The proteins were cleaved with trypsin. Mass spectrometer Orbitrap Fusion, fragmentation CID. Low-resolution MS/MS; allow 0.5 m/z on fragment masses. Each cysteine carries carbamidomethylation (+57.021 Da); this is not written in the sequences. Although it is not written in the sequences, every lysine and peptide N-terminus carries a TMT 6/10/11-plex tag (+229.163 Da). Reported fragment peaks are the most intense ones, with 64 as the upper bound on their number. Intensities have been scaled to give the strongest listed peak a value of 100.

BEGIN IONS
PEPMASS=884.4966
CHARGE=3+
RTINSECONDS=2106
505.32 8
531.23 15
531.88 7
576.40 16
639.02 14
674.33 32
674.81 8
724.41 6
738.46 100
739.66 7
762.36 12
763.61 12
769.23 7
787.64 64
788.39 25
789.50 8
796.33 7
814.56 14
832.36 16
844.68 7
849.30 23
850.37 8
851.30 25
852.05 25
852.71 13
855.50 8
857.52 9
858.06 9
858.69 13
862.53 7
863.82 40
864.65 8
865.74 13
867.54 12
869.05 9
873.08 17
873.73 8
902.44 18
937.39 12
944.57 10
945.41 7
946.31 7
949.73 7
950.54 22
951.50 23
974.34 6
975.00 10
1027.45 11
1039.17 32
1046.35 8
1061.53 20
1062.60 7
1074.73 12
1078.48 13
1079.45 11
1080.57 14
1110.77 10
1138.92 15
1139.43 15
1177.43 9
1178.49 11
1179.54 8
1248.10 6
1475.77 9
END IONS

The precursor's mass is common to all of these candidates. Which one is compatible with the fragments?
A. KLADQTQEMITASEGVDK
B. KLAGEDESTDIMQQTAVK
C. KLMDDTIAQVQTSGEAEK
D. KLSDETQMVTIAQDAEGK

C fits best. How many b and y ions does each candidate match? 3 for A, 1 for B, 18 for C and 6 for D.

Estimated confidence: 99%
Interpreted peaks: y2 505.32, b5^2 531.23, y3 576.40, b8^2 674.33, y5 762.36, b10^2 787.64, y13^2 796.33, b3-NH3 814.56, y6-NH3 832.36, y6 849.30, y6+i 850.37, b11^2 851.30, y7 950.54, b14^2 974.34, b5 1061.53, b5+i 1062.60, y8 1078.48, y8+i 1079.45, b17^2 1138.92, y9 1177.43